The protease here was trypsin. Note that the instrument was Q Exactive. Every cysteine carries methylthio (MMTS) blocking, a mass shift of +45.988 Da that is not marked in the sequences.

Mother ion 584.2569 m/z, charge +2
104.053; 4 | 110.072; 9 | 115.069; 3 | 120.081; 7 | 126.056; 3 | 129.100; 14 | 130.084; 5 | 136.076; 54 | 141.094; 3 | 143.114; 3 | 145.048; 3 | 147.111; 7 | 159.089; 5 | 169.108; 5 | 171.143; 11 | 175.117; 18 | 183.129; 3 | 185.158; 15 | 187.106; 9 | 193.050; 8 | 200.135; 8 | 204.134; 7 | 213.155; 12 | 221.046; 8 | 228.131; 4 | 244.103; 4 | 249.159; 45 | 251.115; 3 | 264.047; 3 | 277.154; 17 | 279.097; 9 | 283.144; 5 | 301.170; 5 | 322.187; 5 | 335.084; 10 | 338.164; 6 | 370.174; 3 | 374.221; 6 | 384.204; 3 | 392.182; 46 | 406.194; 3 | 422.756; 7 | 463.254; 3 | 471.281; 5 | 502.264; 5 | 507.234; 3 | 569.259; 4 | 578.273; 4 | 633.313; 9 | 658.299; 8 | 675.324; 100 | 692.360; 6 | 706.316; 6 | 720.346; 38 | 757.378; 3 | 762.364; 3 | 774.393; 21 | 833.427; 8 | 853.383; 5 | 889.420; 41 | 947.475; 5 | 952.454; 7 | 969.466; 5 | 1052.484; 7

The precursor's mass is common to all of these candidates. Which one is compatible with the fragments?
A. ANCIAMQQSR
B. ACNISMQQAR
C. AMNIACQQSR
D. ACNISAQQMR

B - ACNISMQQAR. How many b and y ions match? 4 for A, 9 for B, 1 for C and 7 for D.

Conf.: confident, 99%
Fragment matches:
ion	m/z
y1	175.117
y3	374.221
y4	502.264
y5	633.313
y6	720.346
y7	833.427
y8	947.475
b2	221.046
b3	335.084
a2	193.050
immonium M	104.053